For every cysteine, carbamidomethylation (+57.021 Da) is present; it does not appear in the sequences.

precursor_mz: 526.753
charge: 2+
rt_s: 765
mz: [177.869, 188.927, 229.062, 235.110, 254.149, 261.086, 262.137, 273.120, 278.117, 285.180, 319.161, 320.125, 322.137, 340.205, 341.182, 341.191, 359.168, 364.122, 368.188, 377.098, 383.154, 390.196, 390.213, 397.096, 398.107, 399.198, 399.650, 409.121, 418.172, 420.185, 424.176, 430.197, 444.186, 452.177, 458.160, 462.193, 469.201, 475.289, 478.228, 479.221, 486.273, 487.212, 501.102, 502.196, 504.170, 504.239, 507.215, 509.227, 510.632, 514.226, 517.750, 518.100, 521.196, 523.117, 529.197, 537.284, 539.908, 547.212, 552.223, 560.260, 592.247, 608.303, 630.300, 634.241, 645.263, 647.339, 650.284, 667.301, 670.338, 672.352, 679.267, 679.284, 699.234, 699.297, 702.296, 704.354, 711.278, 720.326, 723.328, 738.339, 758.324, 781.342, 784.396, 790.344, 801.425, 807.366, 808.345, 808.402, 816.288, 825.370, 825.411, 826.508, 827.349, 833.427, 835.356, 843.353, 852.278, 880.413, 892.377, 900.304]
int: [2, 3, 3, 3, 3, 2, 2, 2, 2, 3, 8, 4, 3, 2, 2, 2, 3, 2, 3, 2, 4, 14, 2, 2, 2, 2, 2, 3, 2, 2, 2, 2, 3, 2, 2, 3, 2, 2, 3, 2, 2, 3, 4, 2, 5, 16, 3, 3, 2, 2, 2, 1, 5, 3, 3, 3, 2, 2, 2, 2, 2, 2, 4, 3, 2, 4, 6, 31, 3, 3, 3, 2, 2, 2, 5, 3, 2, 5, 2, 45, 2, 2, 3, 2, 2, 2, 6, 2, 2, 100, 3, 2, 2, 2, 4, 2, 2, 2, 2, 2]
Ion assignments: [(262.137, "y2"), (319.161, "y3"), (390.196, "y4"), (504.239, "y5"), (667.301, "y6"), (738.339, "y7"), (825.370, "y8"), (487.212, "y5-NH3"), (720.326, "y7-H2O"), (807.366, "y8-H2O"), (808.345, "y8-NH3"), (368.188, "b5-H2O"), (517.750, "prec-H2O++"), (322.137, "int. SAY"), (420.185, "int. AYNA")]
Best hit: GGISAYNAGDK - 99%
Bond coverage: 7 of 10; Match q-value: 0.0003; Neutral mass: 1051.491 Da; Residues whose order the peaks leave open: G1-I3, D10-K11

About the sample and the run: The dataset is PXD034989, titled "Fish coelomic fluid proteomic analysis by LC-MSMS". Proteins were proteolysed with trypsin. Source instrument: timsTOF Pro.